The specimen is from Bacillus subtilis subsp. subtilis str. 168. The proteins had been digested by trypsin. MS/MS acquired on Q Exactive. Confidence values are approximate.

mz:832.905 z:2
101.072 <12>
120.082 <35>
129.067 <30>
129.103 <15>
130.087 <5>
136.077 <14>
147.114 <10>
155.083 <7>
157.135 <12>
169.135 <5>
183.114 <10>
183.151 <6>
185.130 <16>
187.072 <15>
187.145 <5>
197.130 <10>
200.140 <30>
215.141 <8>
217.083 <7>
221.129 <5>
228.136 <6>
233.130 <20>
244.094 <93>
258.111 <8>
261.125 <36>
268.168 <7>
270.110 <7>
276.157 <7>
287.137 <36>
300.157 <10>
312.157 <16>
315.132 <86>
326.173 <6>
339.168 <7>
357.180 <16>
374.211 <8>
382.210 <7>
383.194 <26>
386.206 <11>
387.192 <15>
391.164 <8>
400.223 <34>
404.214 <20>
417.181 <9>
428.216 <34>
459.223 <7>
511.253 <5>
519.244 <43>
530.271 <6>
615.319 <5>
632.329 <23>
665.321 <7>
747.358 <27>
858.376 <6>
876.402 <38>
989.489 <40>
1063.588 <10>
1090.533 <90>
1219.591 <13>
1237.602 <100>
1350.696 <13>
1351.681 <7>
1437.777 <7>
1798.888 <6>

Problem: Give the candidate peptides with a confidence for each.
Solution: GADALFTLEDIDQEK (confidence 0.99)

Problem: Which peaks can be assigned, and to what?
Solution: a2+ (101.072); immonium F (120.082); b2+ (129.067); y1-H2O+ (129.103); y1-NH3+ (130.087); y1+ (147.114); AL-CO internal (157.135); AL internal (185.130); AD internal (187.072); TL-CO internal (187.145); TL-H2O internal (197.130); TL internal (215.141); b3+ (244.094); QE internal (258.111); y2+ (276.157); a4+ (287.137); DAL internal (300.157); b4+ (315.132); IDQ internal (357.180); y3-H2O+ (386.206); y3-NH3+ (387.192); a5+ (400.223); y3+ (404.214); b5+ (428.216); y4+ (519.244); y5+ (632.329); y6+ (747.358); y7+ (876.402); y8+ (989.489); y9+ (1090.533); y10-H2O+ (1219.591); y10+ (1237.602); y11+ (1350.696)

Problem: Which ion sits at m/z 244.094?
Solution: That peak, m/z 244.094, is b3+: the first 3 residues (GAD), charge 1+.

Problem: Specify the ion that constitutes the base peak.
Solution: At m/z 1237.602: y10+, corresponding to the last 10 residues (FTLEDIDQEK), charge 1+.

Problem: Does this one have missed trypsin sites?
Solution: No site was missed.